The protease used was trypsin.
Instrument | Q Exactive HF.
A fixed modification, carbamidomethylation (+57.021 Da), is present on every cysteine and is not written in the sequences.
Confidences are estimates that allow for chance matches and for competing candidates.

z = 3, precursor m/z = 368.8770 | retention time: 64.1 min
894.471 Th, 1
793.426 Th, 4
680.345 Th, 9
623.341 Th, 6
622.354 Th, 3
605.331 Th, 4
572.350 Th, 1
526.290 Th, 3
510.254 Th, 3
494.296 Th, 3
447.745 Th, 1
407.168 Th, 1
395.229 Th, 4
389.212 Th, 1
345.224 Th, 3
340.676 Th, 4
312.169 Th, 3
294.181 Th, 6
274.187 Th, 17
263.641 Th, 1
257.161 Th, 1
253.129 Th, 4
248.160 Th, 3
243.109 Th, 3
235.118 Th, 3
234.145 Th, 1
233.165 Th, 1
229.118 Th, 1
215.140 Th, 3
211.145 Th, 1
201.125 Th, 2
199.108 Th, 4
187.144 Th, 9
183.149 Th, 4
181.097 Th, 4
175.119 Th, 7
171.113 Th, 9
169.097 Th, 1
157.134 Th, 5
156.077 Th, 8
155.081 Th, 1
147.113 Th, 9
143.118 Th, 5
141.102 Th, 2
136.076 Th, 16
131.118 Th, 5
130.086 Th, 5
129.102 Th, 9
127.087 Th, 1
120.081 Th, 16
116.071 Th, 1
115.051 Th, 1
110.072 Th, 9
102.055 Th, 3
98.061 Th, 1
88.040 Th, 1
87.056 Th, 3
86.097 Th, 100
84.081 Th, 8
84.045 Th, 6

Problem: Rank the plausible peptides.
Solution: LPTLGPHDVR, 99%

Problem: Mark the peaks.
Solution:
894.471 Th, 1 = y(8)
793.426 Th, 4 = y(7)
680.345 Th, 9 = y(6)
623.341 Th, 6 = none
622.354 Th, 3 = none
605.331 Th, 4 = none
572.350 Th, 1 = none
526.290 Th, 3 = none
510.254 Th, 3 = none
494.296 Th, 3 = none
447.745 Th, 1 = y(8)++
407.168 Th, 1 = internal GPHD
395.229 Th, 4 = none
389.212 Th, 1 = y(3)
345.224 Th, 3 = none
340.676 Th, 4 = y(6)++
312.169 Th, 3 = y(5)++
294.181 Th, 6 = b(3)-H2O
274.187 Th, 17 = y(2)
263.641 Th, 1 = y(4)++
257.161 Th, 1 = y(2)-NH3
253.129 Th, 4 = none
248.160 Th, 3 = none
243.109 Th, 3 = none
235.118 Th, 3 = internal PH
234.145 Th, 1 = none
233.165 Th, 1 = none
229.118 Th, 1 = none
215.140 Th, 3 = internal TL
211.145 Th, 1 = b(2)
201.125 Th, 2 = none
199.108 Th, 4 = internal PT
187.144 Th, 9 = internal TL-CO
183.149 Th, 4 = a(2)
181.097 Th, 4 = internal PT-H2O
175.119 Th, 7 = y(1)
171.113 Th, 9 = internal LG
169.097 Th, 1 = none
157.134 Th, 5 = none
156.077 Th, 8 = none
155.081 Th, 1 = internal GP
147.113 Th, 9 = none
143.118 Th, 5 = internal LG-CO
141.102 Th, 2 = none
136.076 Th, 16 = none
131.118 Th, 5 = none
130.086 Th, 5 = none
129.102 Th, 9 = none
127.087 Th, 1 = internal GP-CO
120.081 Th, 16 = none
116.071 Th, 1 = none
115.051 Th, 1 = none
110.072 Th, 9 = imm(H)
102.055 Th, 3 = none
98.061 Th, 1 = none
88.040 Th, 1 = imm(D)
87.056 Th, 3 = none
86.097 Th, 100 = imm(L/I)
84.081 Th, 8 = none
84.045 Th, 6 = none

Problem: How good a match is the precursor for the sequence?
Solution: The calculated m/z is 368.8769, so the error is +0.4 ppm.

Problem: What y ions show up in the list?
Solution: y1, y2, y3, y4, y5, y6, y7 and y8.

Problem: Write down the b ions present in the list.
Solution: b2.